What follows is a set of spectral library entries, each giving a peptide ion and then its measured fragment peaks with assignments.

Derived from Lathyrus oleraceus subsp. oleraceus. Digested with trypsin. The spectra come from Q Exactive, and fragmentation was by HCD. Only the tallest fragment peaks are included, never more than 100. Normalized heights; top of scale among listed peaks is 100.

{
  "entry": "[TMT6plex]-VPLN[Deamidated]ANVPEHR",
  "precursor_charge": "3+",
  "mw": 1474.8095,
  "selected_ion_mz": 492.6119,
  "mz": [110.072, 230.170, 329.238, 654.401, 312.178, 175.119, 538.273, 247.197, 376.275, 301.243, 248.180, 136.076, 725.439, 839.481, 441.220, 252.109, 267.109, 426.291, 295.151, 173.150, 156.077, 539.375, 176.160, 544.329, 294.120, 772.459, 155.093, 487.307, 771.452, 560.286, 370.151, 758.387, 229.118, 186.088, 183.113, 223.108, 166.061, 158.092, 359.212, 388.161, 186.124, 188.159, 240.134, 213.650, 294.166, 326.170, 658.414, 473.254, 252.145, 252.134, 173.129, 521.244, 475.343, 657.412, 183.149, 331.218, 447.314, 159.076, 211.145, 269.640, 207.087, 141.102, 155.045, 397.207, 301.129, 407.202, 110.068, 755.435, 139.050, 249.098, 315.259, 199.108, 603.307, 864.602, 511.253, 120.081, 298.141, 575.455, 570.137, 643.360, 186.153, 317.201, 551.377, 838.850, 276.108, 643.988, 545.313, 479.765, 418.248, 200.139, 112.076, 670.085, 141.065, 313.246, 138.066, 273.211, 442.324, 167.081, 319.300, 263.191],
  "int": [100, 96, 62, 45, 38, 34, 33, 32, 27, 15, 14, 12, 9, 8, 8, 8, 7, 7, 7, 7, 7, 7, 7, 6, 6, 6, 6, 6, 6, 6, 6, 6, 6, 5, 5, 5, 5, 5, 5, 5, 5, 5, 5, 5, 5, 5, 5, 5, 5, 4, 4, 4, 4, 4, 4, 4, 4, 4, 4, 4, 4, 4, 4, 4, 4, 4, 4, 3, 3, 3, 3, 3, 3, 3, 3, 3, 3, 3, 3, 3, 3, 3, 3, 3, 3, 3, 3, 3, 3, 3, 3, 3, 3, 3, 3, 3, 3, 3, 3, 3],
  "ann": ["Imm-H", "whole tag", "b1", "b4", "y2", "y1", "y4", "", "", "a1", "", "", "b5", "b6", "y3", "", "int. EH", "b2", "y2-NH3", "", "", "b3", "", "", "", "", "", "", "", "", "", "", "int. LN[Deamidated]", "int. AN", "", "", "", "y1-NH3", "", "", "", "", "", "", "y2-H2O", "int. PLN[Deamidated]", "", "", "", "", "", "y4-NH3", "", "", "int. PL-CO", "", "", "", "int. PL", "y4²⁺", "", "", "", "int. PLN[Deamidated]A", "", "", "", "", "", "int. EH-H2O", "", "", "", "", "int. PLN[Deamidated]AN", "", "", "", "", "", "", "", "", "", "", "", "", "", "", "", "", "", "", "", "", "", "", "", "", ""]
}
Certainty: high, 99%

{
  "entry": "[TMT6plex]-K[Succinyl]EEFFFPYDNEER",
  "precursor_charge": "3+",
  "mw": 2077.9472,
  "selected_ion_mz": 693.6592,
  "mz": [120.081, 716.365, 547.246, 863.434, 662.273, 587.323, 458.281, 175.119, 835.439, 688.371, 304.161, 922.389, 230.170, 233.128, 825.335, 982.506, 530.221, 559.328, 136.076, 1010.501, 158.092, 645.245, 241.081, 259.092, 267.149, 616.352, 287.136, 230.077, 116.071, 461.699, 487.311, 817.430, 261.123, 217.133, 269.125, 115.087, 715.367, 430.287, 1069.459, 112.087, 133.086, 244.093, 763.418, 359.120, 185.056, 616.270, 376.150, 433.205, 373.133, 808.311, 786.419, 735.423, 393.140, 176.159],
  "int": [100, 39, 26, 19, 18, 15, 14, 14, 13, 12, 11, 10, 10, 8, 7, 6, 5, 4, 4, 3, 3, 3, 3, 3, 3, 2, 2, 2, 2, 2, 2, 2, 2, 2, 2, 1, 1, 1, 1, 1, 1, 1, 1, 1, 1, 1, 1, 1, 1, 1, 1, 1, 1, 1],
  "ann": ["Imm-F", "b3", "y4", "b4", "y5", "b2", "b1", "y1", "a4", "a3", "y2", "y7", "whole tag", "int. PY-CO", "y6", "a5", "y4-NH3", "a2", "Imm-Y", "b5", "y1-NH3", "y5-NH3", "int. EE-H2O", "int. EE", "", "", "y2-NH3", "int. DN", "", "y7²⁺", "", "", "int. PY", "", "", "", "", "a1", "y8", "Imm-R-NH3", "", "int. NE", "", "int. DNE", "", "", "int. PYD", "y3", "int. NEE", "y6-NH3", "", "", "int. YDN", ""]
}
Certainty: fairly high, 90%